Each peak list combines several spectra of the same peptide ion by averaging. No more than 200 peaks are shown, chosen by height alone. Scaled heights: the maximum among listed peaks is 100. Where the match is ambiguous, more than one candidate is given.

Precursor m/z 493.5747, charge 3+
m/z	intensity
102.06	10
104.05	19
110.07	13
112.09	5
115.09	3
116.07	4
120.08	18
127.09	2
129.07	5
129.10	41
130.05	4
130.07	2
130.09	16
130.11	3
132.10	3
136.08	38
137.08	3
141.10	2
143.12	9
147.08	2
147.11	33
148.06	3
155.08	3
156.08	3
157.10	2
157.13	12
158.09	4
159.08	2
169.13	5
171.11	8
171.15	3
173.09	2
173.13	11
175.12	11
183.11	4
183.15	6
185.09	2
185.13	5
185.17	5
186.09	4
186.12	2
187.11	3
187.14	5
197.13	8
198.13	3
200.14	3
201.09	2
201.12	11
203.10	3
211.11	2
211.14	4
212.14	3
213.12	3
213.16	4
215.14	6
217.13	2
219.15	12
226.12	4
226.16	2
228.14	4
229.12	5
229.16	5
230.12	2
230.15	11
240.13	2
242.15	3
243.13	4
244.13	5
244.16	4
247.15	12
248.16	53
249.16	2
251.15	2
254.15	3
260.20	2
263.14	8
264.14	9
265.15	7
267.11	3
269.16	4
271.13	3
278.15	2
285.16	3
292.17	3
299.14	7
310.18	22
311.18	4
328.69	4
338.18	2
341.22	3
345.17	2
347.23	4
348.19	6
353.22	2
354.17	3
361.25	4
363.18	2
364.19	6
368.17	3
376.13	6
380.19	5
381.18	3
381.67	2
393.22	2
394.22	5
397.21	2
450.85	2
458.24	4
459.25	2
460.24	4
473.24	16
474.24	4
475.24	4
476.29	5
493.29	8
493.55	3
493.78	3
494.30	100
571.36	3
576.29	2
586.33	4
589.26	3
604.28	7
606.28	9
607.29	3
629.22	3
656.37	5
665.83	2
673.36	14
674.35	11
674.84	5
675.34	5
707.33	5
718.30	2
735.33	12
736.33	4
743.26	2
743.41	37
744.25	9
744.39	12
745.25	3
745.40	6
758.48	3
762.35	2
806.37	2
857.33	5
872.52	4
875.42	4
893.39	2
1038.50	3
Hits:
1) MGRFNEASIYYK, firm
PTMs: none
Elemental formula: C67H99N17O19S
Share of listed intensity explained: 32%
Bond coverage: 8 of 11
Labelled peaks: {"102.06": "immonium E", "104.05": "immonium M", "112.09": "immonium R-NH3", "120.08": "immonium F", "129.10": "y1-H2O", "130.09": "y1-NH3", "136.08": "immonium Y", "137.08": "immonium Y isotope", "147.08": "y2-NH3 2+", "147.11": "y1", "292.17": "y2-H2O", "310.18": "y2", "311.18": "y2 isotope", "345.17": "b3", "364.19": "y6-NH3 2+", "368.17": "b6 2+", "473.24": "y3", "474.24": "y3 isotope", "475.24": "int(GRFN)", "586.33": "y4", "589.26": "b5-NH3", "606.28": "b5", "607.29": "b5 isotope", "673.36": "y5", "707.33": "a6", "718.30": "b6-NH3", "735.33": "b6", "736.33": "b6 isotope", "744.39": "y6", "745.40": "y6 isotope", "806.37": "b7", "893.39": "b8"}

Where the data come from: The biological source of the sample is Escherichia coli. For these spectra the fragmentation method was HCD.